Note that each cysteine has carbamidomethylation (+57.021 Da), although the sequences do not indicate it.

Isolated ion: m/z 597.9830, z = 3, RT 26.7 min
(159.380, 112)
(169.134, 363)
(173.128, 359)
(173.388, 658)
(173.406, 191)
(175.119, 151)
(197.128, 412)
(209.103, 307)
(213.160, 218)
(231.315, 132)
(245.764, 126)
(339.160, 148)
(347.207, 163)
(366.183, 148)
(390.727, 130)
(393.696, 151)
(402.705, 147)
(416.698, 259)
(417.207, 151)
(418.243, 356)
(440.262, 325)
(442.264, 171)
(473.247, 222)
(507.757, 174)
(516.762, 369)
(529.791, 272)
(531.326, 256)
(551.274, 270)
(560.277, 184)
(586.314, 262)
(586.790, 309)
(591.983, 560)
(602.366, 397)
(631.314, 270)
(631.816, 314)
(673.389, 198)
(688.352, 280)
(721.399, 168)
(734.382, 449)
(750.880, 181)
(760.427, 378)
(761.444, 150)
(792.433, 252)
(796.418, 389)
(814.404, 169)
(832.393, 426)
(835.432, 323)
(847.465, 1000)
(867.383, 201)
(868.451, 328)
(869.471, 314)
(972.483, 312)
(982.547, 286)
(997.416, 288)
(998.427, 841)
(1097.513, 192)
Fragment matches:
175.119,y1
347.207,y3
418.243,y4
531.326,y5
602.366,y6
673.389,y7
760.427,y8
847.465,y9
796.418,y15²⁺
832.393,b7
416.698,b7²⁺
473.247,b8²⁺
516.762,b9²⁺
560.277,b10²⁺
631.314,b12²⁺
339.160,b6-H2O²⁺
507.757,b9-H2O²⁺
551.274,b10-H2O²⁺
586.790,b11-H2O²⁺
173.128,a2
591.983,precursor-H2O³⁺
631.816,b12²⁺ isotope
Sequence: SIDHIEHLSSAALATAR [0.99]
Formula: C76H126N24O26
Calculated monoisotopic mass: 1790.9275 Da
Precursor mass error: -0.2 ppm
Cleavages seen: 10 of 16
Protein match: Imidazolonepropionase (hutI, A0A0D8FUI9)
Organism: Ferrimicrobium acidiphilum
Neutral mass: 1790.927 Da

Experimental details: The sample is from Ferrimicrobium acidiphilum DSM 19497. Conditions of this sample: run type: fraction series; strain: DSM 19497; material: cells; fraction: basic reverse phase fraction 11. Digestion was done with trypsin. Tandem mass spectra were obtained on Orbitrap Fusion by means of HCD fragmentation.